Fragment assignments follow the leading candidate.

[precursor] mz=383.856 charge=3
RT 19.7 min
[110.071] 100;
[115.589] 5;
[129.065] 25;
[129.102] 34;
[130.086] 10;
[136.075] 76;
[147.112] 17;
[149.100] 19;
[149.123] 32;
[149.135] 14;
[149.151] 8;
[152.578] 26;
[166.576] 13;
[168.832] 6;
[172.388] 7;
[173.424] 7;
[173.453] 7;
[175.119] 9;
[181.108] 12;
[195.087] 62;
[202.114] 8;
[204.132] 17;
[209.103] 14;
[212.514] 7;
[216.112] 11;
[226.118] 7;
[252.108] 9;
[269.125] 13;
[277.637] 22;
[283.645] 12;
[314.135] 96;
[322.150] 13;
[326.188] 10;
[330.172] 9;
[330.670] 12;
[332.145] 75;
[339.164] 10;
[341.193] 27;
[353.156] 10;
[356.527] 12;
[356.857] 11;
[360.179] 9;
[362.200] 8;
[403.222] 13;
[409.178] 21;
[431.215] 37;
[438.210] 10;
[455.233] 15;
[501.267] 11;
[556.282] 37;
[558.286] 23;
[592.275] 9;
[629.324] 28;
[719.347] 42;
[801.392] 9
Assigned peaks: 147.112 -> y1, 204.132 -> y2, 341.193 -> y3, 455.233 -> y4, 556.282 -> y5, 719.347 -> y6, 360.179 -> y6++, 195.087 -> b2, 332.145 -> b3, 166.576 -> b3++, 431.215 -> b4, 216.112 -> b4++, 129.102 -> y1-H2O, 130.086 -> y1-NH3, 438.210 -> y4-NH3, 801.392 -> y7-NH3, 314.135 -> b3-H2O, 339.164 -> b6-H2O++, 403.222 -> a4, 252.108 -> internal-NH, 353.156 -> internal-TNH, 110.071 -> immonium H, 136.075 -> immonium Y
Peptide call: HGHVYTNHGK
Confidence: 0.99
Modifications: none
Formula: C50H72N18O14
Bond coverage: 8 of 9

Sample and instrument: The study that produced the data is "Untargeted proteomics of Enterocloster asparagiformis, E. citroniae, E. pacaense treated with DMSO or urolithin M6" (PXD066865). Sample conditions: material: cell lysate; treatment: vehicle (DMSO); time: 4 h. Digested with trypsin. The mass spectrometer used for acquisition was Orbitrap Fusion.